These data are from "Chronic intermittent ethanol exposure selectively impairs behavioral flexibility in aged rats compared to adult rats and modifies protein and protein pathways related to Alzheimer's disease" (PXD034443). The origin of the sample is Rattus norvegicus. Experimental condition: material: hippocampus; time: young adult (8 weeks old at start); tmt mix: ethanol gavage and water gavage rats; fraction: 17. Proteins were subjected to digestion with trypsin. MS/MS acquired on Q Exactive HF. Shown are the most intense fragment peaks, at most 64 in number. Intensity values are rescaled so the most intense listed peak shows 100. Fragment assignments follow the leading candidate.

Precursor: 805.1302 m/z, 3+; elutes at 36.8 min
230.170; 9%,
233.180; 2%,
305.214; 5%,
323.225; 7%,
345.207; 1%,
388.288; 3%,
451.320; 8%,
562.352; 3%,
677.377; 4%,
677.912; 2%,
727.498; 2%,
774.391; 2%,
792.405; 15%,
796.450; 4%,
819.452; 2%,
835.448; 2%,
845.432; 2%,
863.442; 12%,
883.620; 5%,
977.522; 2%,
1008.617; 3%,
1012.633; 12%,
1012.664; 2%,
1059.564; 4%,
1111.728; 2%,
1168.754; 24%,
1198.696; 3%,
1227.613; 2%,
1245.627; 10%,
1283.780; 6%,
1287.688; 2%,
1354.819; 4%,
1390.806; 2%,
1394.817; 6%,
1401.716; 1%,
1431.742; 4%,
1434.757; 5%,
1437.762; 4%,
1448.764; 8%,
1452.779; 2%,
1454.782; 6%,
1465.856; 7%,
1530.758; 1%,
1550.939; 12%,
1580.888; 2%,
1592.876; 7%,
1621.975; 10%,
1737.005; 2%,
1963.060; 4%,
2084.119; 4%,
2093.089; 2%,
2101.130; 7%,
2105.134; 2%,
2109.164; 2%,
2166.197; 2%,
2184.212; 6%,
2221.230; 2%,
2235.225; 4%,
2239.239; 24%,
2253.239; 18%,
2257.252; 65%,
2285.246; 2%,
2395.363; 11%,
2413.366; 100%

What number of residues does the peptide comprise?
It has 14 residues.

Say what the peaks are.
305.214 -> whole tag; 451.320 -> y1; 562.352 -> b2; 677.377 -> b3; 677.912 -> y7 2+; 774.391 -> b4-H2O; 792.405 -> b4; 835.448 -> a5; 845.432 -> b5-H2O; 863.442 -> b5; 883.620 -> y2; 1012.664 -> y3; 1059.564 -> b7; 1111.728 -> y4; 1168.754 -> y5; 1227.613 -> b9-H2O; 1245.627 -> b9; 1283.780 -> y6; 1354.819 -> y7; 1401.716 -> b11; 1530.758 -> b12; 1550.939 -> y9; 1621.975 -> y10; 1737.005 -> y11; 1963.060 -> b13; 2413.366 -> precursor

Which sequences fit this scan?
EK[TMTpro]DDAPVADGVEK[TMTpro]K[TMTpro]
Chance of being right: 99%
Not ruled out: none close

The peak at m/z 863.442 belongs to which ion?
At m/z 863.442 the ion is b5, which denotes the first 5 residues (EKDDA), charge 1+.